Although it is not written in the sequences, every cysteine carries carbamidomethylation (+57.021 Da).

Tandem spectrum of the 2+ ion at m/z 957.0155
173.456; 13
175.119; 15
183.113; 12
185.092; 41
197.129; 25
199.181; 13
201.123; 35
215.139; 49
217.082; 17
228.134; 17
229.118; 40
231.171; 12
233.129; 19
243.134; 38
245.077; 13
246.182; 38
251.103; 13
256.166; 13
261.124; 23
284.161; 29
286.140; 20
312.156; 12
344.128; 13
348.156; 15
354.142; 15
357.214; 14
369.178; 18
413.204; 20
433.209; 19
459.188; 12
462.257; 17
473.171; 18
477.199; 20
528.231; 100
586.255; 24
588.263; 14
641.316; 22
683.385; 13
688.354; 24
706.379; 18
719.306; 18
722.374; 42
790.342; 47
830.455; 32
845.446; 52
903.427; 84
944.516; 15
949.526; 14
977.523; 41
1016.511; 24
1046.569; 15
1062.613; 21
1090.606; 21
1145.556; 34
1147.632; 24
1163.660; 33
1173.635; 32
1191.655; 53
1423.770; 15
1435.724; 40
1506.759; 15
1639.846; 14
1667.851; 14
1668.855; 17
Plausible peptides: {"RDILNAFFLTPYSEVK": "probable, 90%"}
Formula: C90H137N21O25
Matched intensity: 26%
Backbone bonds with an ion: 7 of 15
Order taken from the database: R1-A6, P11-Y12, S13-E14, V15-K16
Explained peaks: y2 246.182, y4 462.257, y6 722.374, b6 683.385, b7 830.455, b8 977.523, b9 1090.606, b10 1191.655, b14 1667.851, y3-H2O 357.214, b10-H2O 1173.635, a8 949.526, a9 1062.613, a10 1163.660, a14 1639.846, b14 13C 1668.855

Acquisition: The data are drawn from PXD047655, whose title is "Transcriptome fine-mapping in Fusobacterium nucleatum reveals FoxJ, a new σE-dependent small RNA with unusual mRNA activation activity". The sample comes from Fusobacterium nucleatum subsp. nucleatum ATCC 23726. Experimental condition: strain: ATCC 23726; material: cells; genome: NZ_CP028109.1. The proteins underwent trypsin digestion. Spectra were acquired by HCD fragmentation; the instrument was Orbitrap Fusion.